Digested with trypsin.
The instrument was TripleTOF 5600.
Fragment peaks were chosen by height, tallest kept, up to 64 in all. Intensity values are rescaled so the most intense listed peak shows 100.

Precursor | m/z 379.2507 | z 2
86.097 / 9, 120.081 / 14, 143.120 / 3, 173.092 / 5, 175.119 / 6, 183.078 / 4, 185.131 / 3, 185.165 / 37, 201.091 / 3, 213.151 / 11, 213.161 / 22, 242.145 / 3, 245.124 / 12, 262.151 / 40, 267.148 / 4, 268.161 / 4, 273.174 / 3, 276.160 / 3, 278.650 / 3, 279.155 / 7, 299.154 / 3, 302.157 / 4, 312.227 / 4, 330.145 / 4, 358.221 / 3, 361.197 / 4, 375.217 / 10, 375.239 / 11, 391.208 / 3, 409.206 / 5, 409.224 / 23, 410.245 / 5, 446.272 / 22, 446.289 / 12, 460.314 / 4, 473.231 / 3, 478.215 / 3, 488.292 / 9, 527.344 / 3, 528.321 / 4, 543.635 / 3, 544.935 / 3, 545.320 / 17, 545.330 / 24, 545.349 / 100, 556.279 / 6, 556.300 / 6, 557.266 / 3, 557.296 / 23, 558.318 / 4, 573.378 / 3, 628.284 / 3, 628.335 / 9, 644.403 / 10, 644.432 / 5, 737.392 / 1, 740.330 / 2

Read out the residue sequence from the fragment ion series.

Neutral precursor mass: 756.487 Da, from m/z 379.2507 at charge 2+.

Reading from the C-terminal end, the y series starts at water plus a proton (19.018):
y1 175.119: +156.101 = R
y2 262.151: +87.032 = S
y3 375.239: +113.088 = L/I
y4 446.272: +71.033 = A
y5 545.349: +99.077 = V
y6 644.403: +99.054 = V
Difference between MH+ and the last y ion: 113.09 = L/I

b ions in order from the N-terminus, measured from a proton (1.007):
b2 213.161: +212.154 = a gap that could be L/I + V
b3 312.227: +99.066 = V

The peptide assignment is LVVALSR, for which the calculated mass is 756.486 Da. The mass differences alone cannot distinguish L from I.

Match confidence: 0.99
Fragment assignments: {"86.097": "L/I immonium", "175.119": "y1", "185.165": "a2", "213.161": "b2", "245.124": "y2-17", "262.151": "y2", "273.174": "y5^2", "312.227": "b3", "375.239": "y3", "446.272": "y4", "528.321": "y5-17", "545.349": "y5", "644.403": "y6"}